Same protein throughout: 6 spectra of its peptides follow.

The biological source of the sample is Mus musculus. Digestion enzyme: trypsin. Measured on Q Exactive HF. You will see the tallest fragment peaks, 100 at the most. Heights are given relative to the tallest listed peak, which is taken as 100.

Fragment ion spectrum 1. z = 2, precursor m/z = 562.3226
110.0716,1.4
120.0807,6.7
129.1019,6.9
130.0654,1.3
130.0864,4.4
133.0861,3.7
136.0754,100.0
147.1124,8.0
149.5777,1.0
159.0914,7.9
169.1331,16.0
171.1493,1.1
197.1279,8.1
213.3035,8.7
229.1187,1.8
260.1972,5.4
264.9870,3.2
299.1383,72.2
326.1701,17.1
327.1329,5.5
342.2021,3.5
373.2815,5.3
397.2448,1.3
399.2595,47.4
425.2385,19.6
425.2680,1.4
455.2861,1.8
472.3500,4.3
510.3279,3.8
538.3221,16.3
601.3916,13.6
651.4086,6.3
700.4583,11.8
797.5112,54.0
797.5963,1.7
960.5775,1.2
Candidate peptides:
1. YYPVEVLLK, 0.99
Explained peaks:
* 147.1124 = y1 +K
* 260.1972 = y2 +L
* 373.2815 = y3 +L
* 472.3500 = y4 +V
* 601.3916 = y5 +E
* 700.4583 = y6 +V
* 797.5112 = y7 +P
* 399.2595 = y7^2
* 960.5775 = y8 +Y
* 327.1329 = b2 +YY
* 129.1019 = y1-H2O
* 130.0864 = y1-NH3
* 299.1383 = a2
* 169.1331 = int PV-CO
* 197.1279 = int PV
* 229.1187 = int VE
* 326.1701 = int PVE
* 342.2021 = int EVL
* 425.2385 = int PVEV
* 455.2861 = int EVLL
* 538.3221 = int PVEVL
* 651.4086 = int PVEVLL
* 136.0754 = Imm-Y

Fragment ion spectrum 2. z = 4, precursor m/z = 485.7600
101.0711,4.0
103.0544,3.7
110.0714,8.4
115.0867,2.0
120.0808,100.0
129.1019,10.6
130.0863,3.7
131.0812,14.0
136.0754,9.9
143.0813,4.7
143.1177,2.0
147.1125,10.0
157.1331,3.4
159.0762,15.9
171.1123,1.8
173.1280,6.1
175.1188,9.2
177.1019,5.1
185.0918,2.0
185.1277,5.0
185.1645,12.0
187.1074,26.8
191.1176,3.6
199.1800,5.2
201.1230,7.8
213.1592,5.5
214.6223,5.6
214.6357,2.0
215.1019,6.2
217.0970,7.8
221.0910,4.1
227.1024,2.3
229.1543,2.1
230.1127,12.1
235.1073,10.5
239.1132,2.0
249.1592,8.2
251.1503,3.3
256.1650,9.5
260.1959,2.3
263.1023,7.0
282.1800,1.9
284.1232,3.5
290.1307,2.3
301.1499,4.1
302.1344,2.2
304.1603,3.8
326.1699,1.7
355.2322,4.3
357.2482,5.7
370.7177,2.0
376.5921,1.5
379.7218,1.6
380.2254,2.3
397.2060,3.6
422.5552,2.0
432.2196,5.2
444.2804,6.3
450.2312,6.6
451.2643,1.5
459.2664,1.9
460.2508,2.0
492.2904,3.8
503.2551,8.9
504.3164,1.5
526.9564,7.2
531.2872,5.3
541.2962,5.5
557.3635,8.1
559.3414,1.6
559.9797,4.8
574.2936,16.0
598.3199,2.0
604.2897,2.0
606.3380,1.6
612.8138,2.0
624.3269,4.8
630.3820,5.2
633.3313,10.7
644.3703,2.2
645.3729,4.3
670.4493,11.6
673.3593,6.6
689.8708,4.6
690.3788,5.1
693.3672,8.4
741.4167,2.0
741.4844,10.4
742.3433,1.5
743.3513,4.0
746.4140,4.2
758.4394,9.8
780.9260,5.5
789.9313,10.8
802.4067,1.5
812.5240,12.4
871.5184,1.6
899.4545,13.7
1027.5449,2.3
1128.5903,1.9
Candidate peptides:
1. FDVSLLHTKPEVAAQER, 0.99
Explained peaks:
* 175.1188 = y1 +R
* 304.1603 = y2 +E
* 432.2196 = y3 +Q
* 503.2551 = y4 +A
* 574.2936 = y5 +A
* 673.3593 = y6 +V
* 802.4067 = y7 +E
* 899.4545 = y8 +P
* 450.2312 = y8^2
* 1027.5449 = y9 +K
* 1128.5903 = y10 +T
* 633.3313 = y11^2 +H
* 422.5552 = y11^3
* 689.8708 = y12^2 +L
* 460.2508 = y12^3
* 746.4140 = y13^2 +L
* 789.9313 = y14^2 +S
* 526.9564 = y14^3
* 559.9797 = y15^3 +V
* 598.3199 = y16^3 +D
* 263.1023 = b2 +FD
* 624.3269 = y11-H2O^2
* 780.9260 = y14-H2O^2
* 235.1073 = a2
* 115.0867 = int AA-CO
* 143.0813 = int AA
* 143.1177 = int VA-CO
* 171.1123 = int VA
* 173.1280 = int SL-CO
* 187.1074 = int VS
* 201.1230 = int SL
* 215.1019 = int DV
* 227.1024 = int PE
* 239.1132 = int HT
* 251.1503 = int LH
* 284.1232 = int DVS-H2O
* 302.1344 = int DVS
* 326.1699 = int PEV
* 397.2060 = int PEVA
* 451.2643 = int SLLH
* 101.0711 = Imm-Q
* 110.0714 = Imm-H
* 120.0808 = Imm-F
* 690.3788 = y12^2+i
Probably co-isolated: VLQALEGLK, 2+, precursor 485.80. Ions: y1 147.1125, b2 213.1592, y2 260.1959, y5 559.3414, y6 630.3820, y7 758.4394, y8 871.5184

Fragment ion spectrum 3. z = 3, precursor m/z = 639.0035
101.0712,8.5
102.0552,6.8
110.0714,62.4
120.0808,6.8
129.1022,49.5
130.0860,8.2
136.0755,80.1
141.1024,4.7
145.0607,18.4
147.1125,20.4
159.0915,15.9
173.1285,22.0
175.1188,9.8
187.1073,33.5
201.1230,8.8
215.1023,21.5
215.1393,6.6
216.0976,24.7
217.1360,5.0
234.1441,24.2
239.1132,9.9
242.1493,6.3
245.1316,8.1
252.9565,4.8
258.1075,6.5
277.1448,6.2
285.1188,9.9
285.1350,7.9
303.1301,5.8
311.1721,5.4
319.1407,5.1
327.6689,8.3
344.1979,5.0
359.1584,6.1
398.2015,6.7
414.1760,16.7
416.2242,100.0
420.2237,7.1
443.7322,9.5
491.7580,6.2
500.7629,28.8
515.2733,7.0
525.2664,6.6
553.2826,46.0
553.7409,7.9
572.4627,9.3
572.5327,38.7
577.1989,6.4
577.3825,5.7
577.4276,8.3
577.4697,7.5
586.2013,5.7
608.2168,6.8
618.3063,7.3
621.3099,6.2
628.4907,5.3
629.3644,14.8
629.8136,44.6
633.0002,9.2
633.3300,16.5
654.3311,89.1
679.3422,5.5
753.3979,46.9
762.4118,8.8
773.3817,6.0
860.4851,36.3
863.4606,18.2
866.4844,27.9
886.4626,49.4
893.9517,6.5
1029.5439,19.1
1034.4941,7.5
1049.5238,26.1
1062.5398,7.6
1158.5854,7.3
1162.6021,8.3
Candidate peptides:
1. KGALSTAQEYLVTHPSGR, 0.99
Explained peaks:
* 175.1188 = y1 +R
* 416.2242 = y4 +PSG
* 553.2826 = y5 +H
* 277.1448 = y5^2
* 654.3311 = y6 +T
* 327.6689 = y6^2
* 753.3979 = y7 +V
* 866.4844 = y8 +L
* 1029.5439 = y9 +Y
* 515.2733 = y9^2
* 1158.5854 = y10 +E
* 679.3422 = y12^2 +AQ
* 773.3817 = y14^2 +ST
* 893.9517 = y17^2 +GAL
* 629.3644 = b7
* 886.4626 = b9 +QE
* 443.7322 = b9^2
* 1049.5238 = b10 +Y
* 525.2664 = b10^2
* 1162.6021 = b11 +L
* 120.0808 = b3-H2O^2
* 633.0002 = precursor-H2O^3
* 633.3300 = precursor-NH3^3
* 145.0607 = int SG
* 173.1285 = int LS-CO
* 201.1230 = int LS
* 239.1132 = int TH
* 242.1493 = int GAL
* 258.1075 = int QE
* 101.0712 = Imm-Q
* 102.0552 = Imm-E
* 110.0714 = Imm-H
* 136.0755 = Imm-Y

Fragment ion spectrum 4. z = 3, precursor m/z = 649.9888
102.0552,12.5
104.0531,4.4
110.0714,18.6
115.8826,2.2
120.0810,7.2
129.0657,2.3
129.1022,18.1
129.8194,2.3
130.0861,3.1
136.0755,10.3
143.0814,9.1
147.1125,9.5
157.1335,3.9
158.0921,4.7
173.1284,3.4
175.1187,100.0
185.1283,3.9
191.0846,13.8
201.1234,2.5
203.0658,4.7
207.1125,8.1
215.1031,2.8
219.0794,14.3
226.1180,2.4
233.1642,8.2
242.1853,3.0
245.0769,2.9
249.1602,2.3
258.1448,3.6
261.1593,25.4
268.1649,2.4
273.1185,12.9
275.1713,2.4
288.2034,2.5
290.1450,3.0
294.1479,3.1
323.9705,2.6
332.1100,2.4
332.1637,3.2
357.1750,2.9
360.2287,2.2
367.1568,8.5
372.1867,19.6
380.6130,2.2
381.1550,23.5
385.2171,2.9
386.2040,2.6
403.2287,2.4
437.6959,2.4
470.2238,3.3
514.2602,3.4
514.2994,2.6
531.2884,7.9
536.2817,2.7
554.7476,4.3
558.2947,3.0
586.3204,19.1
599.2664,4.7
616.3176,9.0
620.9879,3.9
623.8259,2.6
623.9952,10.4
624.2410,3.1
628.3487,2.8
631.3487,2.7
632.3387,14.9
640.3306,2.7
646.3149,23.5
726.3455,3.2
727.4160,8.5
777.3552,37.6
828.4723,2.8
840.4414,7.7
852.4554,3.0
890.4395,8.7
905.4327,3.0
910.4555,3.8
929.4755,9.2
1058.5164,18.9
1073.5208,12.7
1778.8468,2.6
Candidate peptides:
1. SMIKPAVSDEIMDQQQK, 0.99
Explained peaks:
* 147.1125 = y1 +K
* 275.1713 = y2 +Q
* 403.2287 = y3 +Q
* 531.2884 = y4 +Q
* 646.3149 = y5 +D
* 777.3552 = y6 +M
* 890.4395 = y7 +I
* 219.0794 = b2 +SM
* 332.1637 = b3 +I
* 628.3487 = b6 +KPA
* 727.4160 = b7 +V
* 929.4755 = b9 +SD
* 1058.5164 = b10 +E
* 129.1022 = y1-H2O
* 130.0861 = y1-NH3
* 258.1448 = y2-NH3
* 385.2171 = y3-H2O
* 386.2040 = y3-NH3
* 514.2602 = y4-NH3
* 191.0846 = a2
* 268.1649 = int PAV
* 332.1100 = int SDE
* 470.2238 = int PAVSD
* 599.2664 = int PAVSDE
* 102.0552 = Imm-E
* 104.0531 = Imm-M

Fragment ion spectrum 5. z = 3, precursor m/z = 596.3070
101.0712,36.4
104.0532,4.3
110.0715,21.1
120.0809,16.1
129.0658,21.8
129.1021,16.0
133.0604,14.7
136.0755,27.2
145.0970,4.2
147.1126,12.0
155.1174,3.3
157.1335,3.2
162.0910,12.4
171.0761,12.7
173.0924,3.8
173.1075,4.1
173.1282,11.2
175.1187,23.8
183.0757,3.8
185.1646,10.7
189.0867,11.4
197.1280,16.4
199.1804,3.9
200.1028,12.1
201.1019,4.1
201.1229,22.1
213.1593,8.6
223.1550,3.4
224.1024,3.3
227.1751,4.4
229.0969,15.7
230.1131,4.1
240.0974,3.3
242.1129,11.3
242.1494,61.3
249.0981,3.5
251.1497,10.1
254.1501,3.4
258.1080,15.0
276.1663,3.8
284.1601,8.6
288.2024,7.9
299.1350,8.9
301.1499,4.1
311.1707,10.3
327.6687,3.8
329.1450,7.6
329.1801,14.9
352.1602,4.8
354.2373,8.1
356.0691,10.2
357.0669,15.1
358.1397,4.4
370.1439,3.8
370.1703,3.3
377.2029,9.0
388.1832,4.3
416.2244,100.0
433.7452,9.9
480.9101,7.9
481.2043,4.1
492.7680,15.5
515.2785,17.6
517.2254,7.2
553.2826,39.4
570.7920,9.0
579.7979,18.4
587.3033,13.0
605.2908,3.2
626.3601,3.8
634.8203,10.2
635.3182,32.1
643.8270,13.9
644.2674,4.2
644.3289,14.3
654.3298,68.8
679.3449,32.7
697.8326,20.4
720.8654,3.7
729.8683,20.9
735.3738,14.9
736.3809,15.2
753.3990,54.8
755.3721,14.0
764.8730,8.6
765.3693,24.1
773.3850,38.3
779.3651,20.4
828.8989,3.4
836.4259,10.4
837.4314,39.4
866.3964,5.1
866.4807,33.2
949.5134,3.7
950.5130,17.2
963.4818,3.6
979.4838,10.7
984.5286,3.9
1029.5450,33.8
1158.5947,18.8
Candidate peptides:
1. GALSTAQEYLVTHPSGR, 0.99
Explained peaks:
* 175.1187 = y1 +R
* 416.2244 = y4 +PSG
* 553.2826 = y5 +H
* 654.3298 = y6 +T
* 327.6687 = y6^2
* 753.3990 = y7 +V
* 377.2029 = y7^2
* 866.4807 = y8 +L
* 433.7452 = y8^2
* 1029.5450 = y9 +Y
* 515.2785 = y9^2
* 1158.5947 = y10 +E
* 579.7979 = y10^2
* 643.8270 = y11^2 +Q
* 679.3449 = y12^2 +A
* 729.8683 = y13^2 +T
* 773.3850 = y14^2 +S
* 129.0658 = b2 +GA
* 242.1494 = b3 +L
* 329.1801 = b4 +S
* 200.1028 = y4-NH3^2
* 570.7920 = y10-H2O^2
* 634.8203 = y11-H2O^2
* 635.3182 = y11-NH3^2
* 720.8654 = y13-H2O^2
* 764.8730 = y14-NH3^2
* 311.1707 = b4-H2O
* 101.0712 = a2
* 145.0970 = int TA-CO
* 171.0761 = int ST-H2O
* 173.0924 = int TA
* 173.1282 = int LS-CO
* 185.1646 = int LV-CO
* 189.0867 = int ST
* 201.1229 = int LS
* 213.1593 = int LV
* 224.1024 = int PSG-H2O
* 230.1131 = int QE-CO
* 240.0974 = int QE-H2O
* 242.1129 = int PSG
* 258.1080 = int QE
* 301.1499 = int TAQ
* 329.1450 = int AQE
* 388.1832 = int STAQ
* 110.0715 = Imm-H
* 136.0755 = Imm-Y
* 644.3289 = y11^2+i

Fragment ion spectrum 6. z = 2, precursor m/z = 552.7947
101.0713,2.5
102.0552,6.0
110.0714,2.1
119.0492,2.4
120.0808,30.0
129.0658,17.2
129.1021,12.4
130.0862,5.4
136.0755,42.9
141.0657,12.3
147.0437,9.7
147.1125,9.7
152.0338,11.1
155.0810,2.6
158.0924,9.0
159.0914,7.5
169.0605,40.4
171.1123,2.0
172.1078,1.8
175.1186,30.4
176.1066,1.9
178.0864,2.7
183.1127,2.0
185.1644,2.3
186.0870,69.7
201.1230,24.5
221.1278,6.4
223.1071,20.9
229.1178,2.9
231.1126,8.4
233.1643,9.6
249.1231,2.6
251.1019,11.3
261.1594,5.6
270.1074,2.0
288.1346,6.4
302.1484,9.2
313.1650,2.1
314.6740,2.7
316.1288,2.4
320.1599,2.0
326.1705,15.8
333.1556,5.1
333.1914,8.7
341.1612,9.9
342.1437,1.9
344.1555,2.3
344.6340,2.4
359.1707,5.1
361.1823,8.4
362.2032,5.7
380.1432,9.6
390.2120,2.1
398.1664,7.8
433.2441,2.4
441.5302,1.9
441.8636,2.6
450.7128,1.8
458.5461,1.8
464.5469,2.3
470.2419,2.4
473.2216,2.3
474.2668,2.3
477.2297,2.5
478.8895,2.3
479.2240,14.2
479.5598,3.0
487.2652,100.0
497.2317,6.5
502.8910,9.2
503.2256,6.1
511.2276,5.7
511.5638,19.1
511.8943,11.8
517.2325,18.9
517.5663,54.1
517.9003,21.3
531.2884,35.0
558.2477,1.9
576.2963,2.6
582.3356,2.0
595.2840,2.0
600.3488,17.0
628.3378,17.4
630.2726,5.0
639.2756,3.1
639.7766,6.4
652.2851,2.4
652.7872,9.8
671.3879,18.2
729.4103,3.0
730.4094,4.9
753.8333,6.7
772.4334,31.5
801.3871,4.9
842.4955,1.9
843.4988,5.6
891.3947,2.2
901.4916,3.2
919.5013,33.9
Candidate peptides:
1. GQFTALPGWK, 0.99
Explained peaks:
* 147.1125 = y1 +K
* 333.1914 = y2 +W
* 390.2120 = y3 +G
* 487.2652 = y4 +P
* 600.3488 = y5 +L
* 671.3879 = y6 +A
* 772.4334 = y7 +T
* 919.5013 = y8 +F
* 186.0870 = b2 +GQ
* 333.1556 = b3 +F
* 129.1021 = y1-H2O
* 130.0862 = y1-NH3
* 470.2419 = y4-NH3
* 901.4916 = y8-H2O
* 169.0605 = b2-NH3
* 316.1288 = b3-NH3
* 158.0924 = a2
* 302.1484 = int FTA-H2O
* 320.1599 = int FTA
* 341.1612 = int PGW
* 433.2441 = int FTAL
* 101.0713 = Imm-Q
* 120.0808 = Imm-F
* 159.0914 = Imm-W

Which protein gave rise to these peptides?
Advillin (Avil, O88398).

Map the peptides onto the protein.
SMIKPAVSDEIMDQQQK (231-247), FDVSLLHTKPEVAAQER (372-388), KGALSTAQEYLVTHPSGR (669-686), GALSTAQEYLVTHPSGR (670-686), YYPVEVLLK (758-766), GQFTALPGWK (799-808).

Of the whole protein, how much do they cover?
9%, that is 71 of 819 residues.